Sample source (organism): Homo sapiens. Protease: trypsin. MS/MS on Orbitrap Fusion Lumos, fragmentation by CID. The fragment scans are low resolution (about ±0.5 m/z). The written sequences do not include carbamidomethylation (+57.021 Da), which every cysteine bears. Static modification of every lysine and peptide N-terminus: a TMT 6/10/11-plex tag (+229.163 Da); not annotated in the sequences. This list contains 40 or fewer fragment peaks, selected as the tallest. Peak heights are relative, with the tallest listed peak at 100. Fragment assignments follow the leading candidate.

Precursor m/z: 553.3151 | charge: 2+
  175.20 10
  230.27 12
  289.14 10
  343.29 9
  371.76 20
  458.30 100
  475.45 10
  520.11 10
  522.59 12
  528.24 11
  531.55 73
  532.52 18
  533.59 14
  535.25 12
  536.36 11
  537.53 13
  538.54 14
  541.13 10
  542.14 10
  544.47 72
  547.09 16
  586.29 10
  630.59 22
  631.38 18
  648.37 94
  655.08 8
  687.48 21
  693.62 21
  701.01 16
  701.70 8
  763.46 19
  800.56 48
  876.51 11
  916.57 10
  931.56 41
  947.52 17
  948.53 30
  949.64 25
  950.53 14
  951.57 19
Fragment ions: y1 +R 175.20, y5 648.37, y6 +D 763.46, b1 +L 343.29, b2 +D 458.30, b3 +Q 586.29, b4 +T 687.48, b5 +I 800.56, b6 +M 931.56, y2-NH3 289.14, precursor-H2O^2 544.47
Matches:
* LDQTIMR (near certain, 99%)
Modified residues: only the fixed ones; Monoisotopic mass: 1104.6164 Da; Precursor mass error: -0.7 ppm; Matched intensity: 47%; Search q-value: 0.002; Order not shown by the fragments: none